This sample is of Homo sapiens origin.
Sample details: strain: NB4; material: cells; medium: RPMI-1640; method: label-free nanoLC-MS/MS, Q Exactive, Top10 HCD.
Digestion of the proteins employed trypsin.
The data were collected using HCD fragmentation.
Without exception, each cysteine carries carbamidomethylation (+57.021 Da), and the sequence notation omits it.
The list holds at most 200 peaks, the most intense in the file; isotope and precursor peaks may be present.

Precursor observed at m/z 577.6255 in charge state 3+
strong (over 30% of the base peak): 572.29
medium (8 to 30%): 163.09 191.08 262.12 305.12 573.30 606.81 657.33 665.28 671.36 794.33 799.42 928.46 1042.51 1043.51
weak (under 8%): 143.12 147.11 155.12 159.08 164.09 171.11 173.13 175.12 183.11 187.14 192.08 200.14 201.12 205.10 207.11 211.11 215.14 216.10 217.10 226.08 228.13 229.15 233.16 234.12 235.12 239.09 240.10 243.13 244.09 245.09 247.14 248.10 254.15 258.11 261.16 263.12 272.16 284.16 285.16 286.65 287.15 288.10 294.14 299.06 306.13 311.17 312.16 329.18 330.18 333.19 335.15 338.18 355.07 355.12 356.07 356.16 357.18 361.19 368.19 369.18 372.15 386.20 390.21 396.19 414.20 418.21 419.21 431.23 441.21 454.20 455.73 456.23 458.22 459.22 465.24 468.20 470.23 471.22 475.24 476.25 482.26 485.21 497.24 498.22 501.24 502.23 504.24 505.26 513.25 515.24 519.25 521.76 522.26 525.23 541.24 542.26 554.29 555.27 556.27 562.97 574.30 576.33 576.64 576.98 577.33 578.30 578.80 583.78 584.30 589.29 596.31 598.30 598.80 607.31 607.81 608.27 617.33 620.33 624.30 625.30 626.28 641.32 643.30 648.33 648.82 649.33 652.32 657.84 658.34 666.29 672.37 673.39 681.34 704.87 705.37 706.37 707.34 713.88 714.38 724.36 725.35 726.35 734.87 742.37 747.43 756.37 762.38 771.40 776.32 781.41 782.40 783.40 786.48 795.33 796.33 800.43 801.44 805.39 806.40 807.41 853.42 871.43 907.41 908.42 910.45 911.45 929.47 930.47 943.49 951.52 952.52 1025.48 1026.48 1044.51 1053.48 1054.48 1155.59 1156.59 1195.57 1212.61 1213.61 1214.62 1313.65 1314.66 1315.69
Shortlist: {"(+43.01)-FNLTGLNEQVPHYR": "99%"}
Elemental formula: C77H115N23O23
Mass error: +0.6 ppm
From protein: Casein kinase II subunit beta (CSNK2B, P67870)
Residues: 34-47
Organism: Homo sapiens
Residues whose order the peaks leave open: none
Peaks accounted for: y4 572.29, y4 M+1 573.30, b2 305.12, a1 163.09, y5 671.36, b1 191.08, y8 1042.51, y6 799.42, y7 928.46, y8 M+1 1043.51, y11^2+ 657.33, y10^2+ 606.81, y1 175.12, y8^2+ 521.76, y6 M+1 800.43, y7 M+1 929.47, y5 M+1 672.37, y2 338.18, y10 1212.61, y11^2+ M+1 657.84, y10^2+ M+1 607.31, internal-NL-28 200.14, y3 475.24, internal-NEQ 372.15, b3 418.21, internal-GL-28 143.12, y4 M+2 574.30, internal-NL 228.13, y4^2+ 286.65, internal-NE 244.09, y4-17 555.27, y11 1313.65, b2 M+1 306.13, internal-NLTG 386.20, y11-17^2+ 648.82, y10 M+1 1213.61, internal-PH 235.12, internal-LTG 272.16, y8 M+2 1044.51, y6-17 782.40, a3 390.21, b2-17 288.10, y8^2+ M+1 522.26, internal-LT 215.14, internal-LTG-18 254.15, y7-18 910.45, internal-GLN 285.16, y3 M+1 476.25, y8-17 1025.48, y11^2+ M+2 658.34, y7-18 M+1 911.45, y11 M+1 1314.66, internal-GLNE 414.20, internal-NLT 329.18, y11-17^2+ M+1 649.33, internal-NE-18 226.08, b1 M+1 192.08, a1 M+1 164.09, y7 M+2 930.47, y4-17 M+1 556.27, b4 519.25, y9 1155.59, y10-17^2+ 598.30, internal-GL 171.11, y12^2+ 713.88, y13-17^2+ 762.38, y4^2+ M+1 287.15, y9 M+1 1156.59, y10^2+ M+2 607.81, y8-17 M+1 1026.48, internal-LNE 357.18, y8-17^2+ 513.25, b3 M+1 419.21, internal-TG 159.08, y12-17^2+ 705.37, y3-17 458.22, internal-LT-28 187.14, b4-17 502.23, internal-NLT-18 311.17, internal-NE-28 216.10, y6-17 M+1 783.40, y7-18^2+ 455.73, y10 M+2 1214.62, internal-EQ-18 240.10, y4-18 554.29, y10-17^2+ M+1 598.80, y11-18^2+ 648.33, y10-17 1195.57, y12-18^2+ 704.87, internal-EQ 258.11